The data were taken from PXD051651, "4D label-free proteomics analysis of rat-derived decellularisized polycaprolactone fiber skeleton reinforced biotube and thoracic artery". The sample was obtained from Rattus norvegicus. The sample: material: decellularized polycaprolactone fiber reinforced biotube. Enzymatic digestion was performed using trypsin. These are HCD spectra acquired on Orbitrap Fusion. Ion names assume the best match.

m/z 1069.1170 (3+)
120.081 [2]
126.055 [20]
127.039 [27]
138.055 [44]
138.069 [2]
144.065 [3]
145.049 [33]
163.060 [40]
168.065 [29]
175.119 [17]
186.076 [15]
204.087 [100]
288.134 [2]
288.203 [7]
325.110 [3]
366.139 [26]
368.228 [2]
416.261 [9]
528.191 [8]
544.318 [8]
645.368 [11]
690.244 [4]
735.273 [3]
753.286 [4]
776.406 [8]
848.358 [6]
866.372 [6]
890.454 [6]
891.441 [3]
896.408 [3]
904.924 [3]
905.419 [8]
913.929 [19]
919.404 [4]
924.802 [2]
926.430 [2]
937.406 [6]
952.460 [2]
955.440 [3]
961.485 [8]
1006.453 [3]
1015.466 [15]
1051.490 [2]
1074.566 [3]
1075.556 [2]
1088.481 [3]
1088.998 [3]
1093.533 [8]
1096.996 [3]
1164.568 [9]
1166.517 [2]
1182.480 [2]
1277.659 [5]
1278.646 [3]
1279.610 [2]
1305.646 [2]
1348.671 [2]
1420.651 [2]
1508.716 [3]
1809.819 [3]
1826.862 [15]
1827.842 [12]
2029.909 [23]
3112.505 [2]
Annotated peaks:
Imm-F: 120.081
HexNAc fragment oxonium: 138.055
HexNAc fragment oxonium: 144.065
HexNAc-2H2O oxonium: 168.065
y1: 175.119
HexNAc-H2O oxonium: 186.076
HexNAc oxonium: 204.087
b3-H2O: 288.134
y2: 288.203
HexHexNAc oxonium: 366.139
y3: 416.261
Hex2HexNAc oxonium: 528.191
y4: 544.318
y5: 645.368
b7-H2O: 735.273
b7: 753.286
y6: 776.406
b8-H2O: 848.358
b8: 866.372
y7: 890.454
Y0^2: 913.929
b9-H2O: 919.404
b9: 937.406
y8: 961.485
Y1^2: 1015.466
y9: 1074.566
b11: 1182.480
y11: 1305.646
y12: 1420.651
Y0: 1826.862
Y1: 2029.909
Top candidate: GTFTDC[Carbamidomethyl]ALAN[Glycan:HexNAc2Hex6]MTQQIR
Conf.: fairly confident
Mods: carbamidomethylation on C6 and an N-glycan of composition HexNAc2Hex6 on N10 | Chemical formula: C127H209N25O66S2 | Calculated mass: 3204.3208 Da | Precursor mass error: +2.6 ppm | Backbone bonds with an ion: 11 of 15 | Organism: Rattus norvegicus | Residues the ladder does not order: G1-T4, C6-A7